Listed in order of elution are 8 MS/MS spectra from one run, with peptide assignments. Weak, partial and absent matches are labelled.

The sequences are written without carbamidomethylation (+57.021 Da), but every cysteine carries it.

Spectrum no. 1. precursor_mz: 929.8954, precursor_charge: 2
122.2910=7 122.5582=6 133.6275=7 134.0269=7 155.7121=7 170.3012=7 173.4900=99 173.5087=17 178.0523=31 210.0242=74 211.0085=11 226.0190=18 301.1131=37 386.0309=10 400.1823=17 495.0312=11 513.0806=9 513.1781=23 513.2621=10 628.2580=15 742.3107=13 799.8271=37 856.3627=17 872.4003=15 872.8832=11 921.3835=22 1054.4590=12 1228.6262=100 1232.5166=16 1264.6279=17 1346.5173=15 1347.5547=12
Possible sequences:
* DGQVINETSQHHDDLE and a sodium ion in place of a proton (+21.982 Da), position not fixed by the fragments: 40%
Peaks accounted for:
301.1131 b3
400.1823 b4
513.1781 y4
513.2621 b5
742.3107 b13^2
799.8271 b14^2
856.3627 b15^2
921.3835 prec-NH3^2
1346.5173 y11

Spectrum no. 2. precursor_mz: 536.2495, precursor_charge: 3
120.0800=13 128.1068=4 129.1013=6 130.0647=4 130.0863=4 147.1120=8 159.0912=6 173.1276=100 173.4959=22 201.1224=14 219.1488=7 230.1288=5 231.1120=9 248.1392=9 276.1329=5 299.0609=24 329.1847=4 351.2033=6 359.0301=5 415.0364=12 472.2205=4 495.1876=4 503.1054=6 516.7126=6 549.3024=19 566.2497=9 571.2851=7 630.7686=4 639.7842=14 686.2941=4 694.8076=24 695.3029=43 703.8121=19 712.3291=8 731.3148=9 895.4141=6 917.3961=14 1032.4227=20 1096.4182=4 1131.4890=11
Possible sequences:
* SIQFVDWCPTGFK, carrying a sodium ion in place of a proton (+21.982 Da) at an undetermined site: 90%
Peaks accounted for:
120.0800 imm F
129.1013 y1-H2O
130.0863 y1-NH3
147.1120 y1
159.0912 imm W
173.1276 a2
201.1224 b2
248.1392 internal-QF-CO
276.1329 internal-QF
329.1847 b3
351.2033 y3
516.7126 y8^2
549.3024 y5
566.2497 y9^2
639.7842 y10^2
694.8076 y11-H2O^2
695.3029 b6-NH3
703.8121 y11^2
712.3291 b6
895.4141 y7
1032.4227 y8
1131.4890 y9

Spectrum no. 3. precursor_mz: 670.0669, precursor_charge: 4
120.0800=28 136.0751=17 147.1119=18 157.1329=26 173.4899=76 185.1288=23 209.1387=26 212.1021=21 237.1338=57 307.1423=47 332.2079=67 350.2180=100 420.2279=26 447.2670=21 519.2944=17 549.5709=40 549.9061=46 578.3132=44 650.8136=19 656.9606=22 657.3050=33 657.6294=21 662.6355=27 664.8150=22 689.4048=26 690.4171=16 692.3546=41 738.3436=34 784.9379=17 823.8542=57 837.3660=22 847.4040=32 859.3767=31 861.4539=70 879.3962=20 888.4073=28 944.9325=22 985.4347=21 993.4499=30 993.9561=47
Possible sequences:
* HVIPMNPNTDDLFNAVGDGIVLCK plus a calcium ion in place of two protons (+37.947 Da), site not determined: 90%
Source protein: Plastin-2 (Lcp1, Q61233)
Organism: Mus musculus
Peaks accounted for:
120.0800 imm F
147.1119 y1
209.1387 a2
212.1021 internal-NP
237.1338 b2
307.1423 y2
332.2079 b3-H2O
350.2180 b3
420.2279 y3
447.2670 b4
519.2944 y4
578.3132 b5
689.4048 y6
692.3546 b6
823.8542 b14^2
837.3660 y15^2
859.3767 b15^2
861.4539 y8
879.3962 y16-NH3^2
944.9325 y17^2
993.4499 y18^2
993.9561 y18^2 13C

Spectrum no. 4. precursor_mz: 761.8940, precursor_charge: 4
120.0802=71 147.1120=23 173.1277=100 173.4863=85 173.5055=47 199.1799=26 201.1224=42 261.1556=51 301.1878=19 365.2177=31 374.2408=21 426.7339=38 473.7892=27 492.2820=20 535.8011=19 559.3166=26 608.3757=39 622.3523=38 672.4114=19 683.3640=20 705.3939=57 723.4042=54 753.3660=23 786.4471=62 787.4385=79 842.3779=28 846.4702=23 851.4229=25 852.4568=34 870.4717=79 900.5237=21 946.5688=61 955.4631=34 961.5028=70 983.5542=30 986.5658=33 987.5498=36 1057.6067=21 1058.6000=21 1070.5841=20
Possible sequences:
* TVPPAVTGVTFLSGGQSEEEASINLNAINK via the M+1 peak: 55%
* TVPPAVTGVTFLSGGQSEEEASIN(+0.98)LNAINK: 30%
Source protein: Fructose-bisphosphate aldolase A (Aldoa, P05064)
Organism: Mus musculus
Peaks accounted for under the best match:
120.0802 imm F
147.1120 y1
173.1277 a2
201.1224 b2
261.1556 y2
365.2177 internal-VPPA
374.2408 y3
559.3166 y5
672.4114 y6
705.3939 b8-H2O
723.4042 b8
786.4471 y7
986.5658 y9
1057.6067 y10
1070.5841 b11

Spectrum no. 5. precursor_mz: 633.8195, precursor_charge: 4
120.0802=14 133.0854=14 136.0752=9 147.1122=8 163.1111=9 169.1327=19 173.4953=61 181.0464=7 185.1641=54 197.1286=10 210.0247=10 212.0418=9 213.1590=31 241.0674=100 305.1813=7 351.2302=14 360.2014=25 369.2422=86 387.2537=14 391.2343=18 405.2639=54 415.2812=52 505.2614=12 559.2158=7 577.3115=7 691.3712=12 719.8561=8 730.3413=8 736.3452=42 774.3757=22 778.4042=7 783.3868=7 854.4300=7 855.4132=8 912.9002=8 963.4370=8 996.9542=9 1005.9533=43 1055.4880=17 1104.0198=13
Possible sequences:
* VILPVSVDEYQVGQLYSVAEASK with a calcium ion in place of two protons (+37.947 Da) (unlocalised): 40%
Peaks accounted for:
136.0752 imm Y
147.1122 y1
185.1641 a2
213.1590 b2
305.1813 y3
505.2614 y5
691.3712 y7
854.4300 y8
912.9002 y16^2
996.9542 y18-H2O^2
1005.9533 y18^2
1055.4880 y19^2
1104.0198 y20^2

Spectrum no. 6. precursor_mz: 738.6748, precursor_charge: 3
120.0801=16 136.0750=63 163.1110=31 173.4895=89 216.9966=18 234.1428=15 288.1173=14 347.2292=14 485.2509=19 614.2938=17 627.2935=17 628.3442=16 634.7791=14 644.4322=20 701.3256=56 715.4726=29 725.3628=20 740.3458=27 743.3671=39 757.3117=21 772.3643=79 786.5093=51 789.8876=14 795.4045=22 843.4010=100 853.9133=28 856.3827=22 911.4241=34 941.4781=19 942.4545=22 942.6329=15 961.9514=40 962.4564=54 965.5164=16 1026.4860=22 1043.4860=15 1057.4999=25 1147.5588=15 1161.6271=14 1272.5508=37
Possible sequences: unassigned

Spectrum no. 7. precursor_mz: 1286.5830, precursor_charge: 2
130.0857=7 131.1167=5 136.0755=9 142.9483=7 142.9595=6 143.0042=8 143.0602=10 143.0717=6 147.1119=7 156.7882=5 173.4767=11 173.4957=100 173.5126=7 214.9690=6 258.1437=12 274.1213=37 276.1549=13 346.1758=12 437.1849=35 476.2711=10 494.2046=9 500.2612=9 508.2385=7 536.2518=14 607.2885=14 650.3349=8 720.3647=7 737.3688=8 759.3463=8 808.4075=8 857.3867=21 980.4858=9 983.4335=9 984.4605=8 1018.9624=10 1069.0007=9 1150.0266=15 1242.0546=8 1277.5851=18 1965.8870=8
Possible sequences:
* LCYVALDFEQEMATAASSSSLEK with a sodium ion in place of a proton (+21.982 Da); the site is not settled: 90%
Peaks accounted for:
130.0857 y1-NH3
136.0755 imm Y
147.1119 y1
258.1437 y2-H2O
274.1213 b2
276.1549 y2
437.1849 b3
476.2711 y4
494.2046 internal-CYVA
536.2518 b4
607.2885 b5
650.3349 y6
720.3647 b6
737.3688 y7
808.4075 y8
857.3867 b7
980.4858 y10
983.4335 y18^2
1018.9624 y19^2
1150.0266 y21^2
1277.5851 prec-H2O^2
1965.8870 y18

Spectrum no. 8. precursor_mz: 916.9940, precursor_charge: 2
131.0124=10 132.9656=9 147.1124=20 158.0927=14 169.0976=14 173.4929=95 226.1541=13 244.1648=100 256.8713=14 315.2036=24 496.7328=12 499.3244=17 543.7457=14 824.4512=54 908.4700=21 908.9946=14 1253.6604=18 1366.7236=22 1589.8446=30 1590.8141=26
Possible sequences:
* NAPAIIFIDELDAIAPK, carrying a sodium ion in place of a proton (+21.982 Da) at an undetermined site: 40%
Peaks accounted for:
147.1124 y1
158.0927 a2
169.0976 internal-AP
226.1541 y2-H2O
244.1648 y2
315.2036 y3
499.3244 y5
824.4512 y15^2
908.4700 prec-NH3^2
1253.6604 y11
1366.7236 y12
1589.8446 b15

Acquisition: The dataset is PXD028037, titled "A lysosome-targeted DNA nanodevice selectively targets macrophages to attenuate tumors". Species of origin: Mus musculus. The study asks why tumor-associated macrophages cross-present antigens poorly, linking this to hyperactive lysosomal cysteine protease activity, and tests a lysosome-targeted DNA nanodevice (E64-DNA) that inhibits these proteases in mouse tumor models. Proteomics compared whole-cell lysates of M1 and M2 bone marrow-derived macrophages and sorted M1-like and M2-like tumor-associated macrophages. Cells lysed in 4% sodium deoxycholate, reduced with DTT, alkylated with iodoacetamide, trypsin digested overnight, SDC removed by TFA precipitation, desalted on Oasis HLB µElution plate; LC-MS/MS on Orbitrap Fusion Lumos. Protein cleavage by trypsin. Run on Orbitrap Fusion Lumos, fragmented with HCD.